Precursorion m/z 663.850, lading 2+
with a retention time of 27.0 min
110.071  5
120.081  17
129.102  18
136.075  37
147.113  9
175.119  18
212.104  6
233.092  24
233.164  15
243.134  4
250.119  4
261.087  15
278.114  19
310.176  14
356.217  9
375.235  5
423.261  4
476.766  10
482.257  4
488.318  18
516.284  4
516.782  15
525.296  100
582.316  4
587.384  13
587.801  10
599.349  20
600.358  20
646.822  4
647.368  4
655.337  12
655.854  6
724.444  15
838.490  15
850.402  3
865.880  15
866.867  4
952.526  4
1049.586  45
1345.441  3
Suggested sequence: YNPNNHVLTVR
ID confidence: high
Other candidates: nothing close
Chemical formula: C58H91N19O17; Calculated monoisotopic mass: 1325.6840 Da; Explained intensity: 64%; Bond coverage: 9 of 10; Protein's organism: Nasonia vitripennis; Precursor neutral mass: 1325.685 Da; Residues the ladder does not order: T9-V10
Annotation:
* 525.296 = y9^2+
* 1049.586 = y9
* 136.075 = immonium Y
* 278.114 = b2
* 488.318 = y4
* 175.119 = y1
* 724.444 = y6
* 261.087 = b2-17
* 516.782 = y9-17^2+
* 838.490 = y7
* 587.384 = y5
* 655.337 = parent-17^2+
* 476.766 = y8^2+
* 212.104 = internal-NP
* 110.071 = immonium H
* 375.235 = y3
* 250.119 = a2
* 952.526 = y8
* 582.316 = y10^2+
* 516.284 = y9-18^2+

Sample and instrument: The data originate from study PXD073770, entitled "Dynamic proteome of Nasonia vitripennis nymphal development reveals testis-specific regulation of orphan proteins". Sample species: Nasonia vitripennis. Enzymatic digestion was performed using trypsin. The mass spectrometer used for acquisition was Q Exactive HF.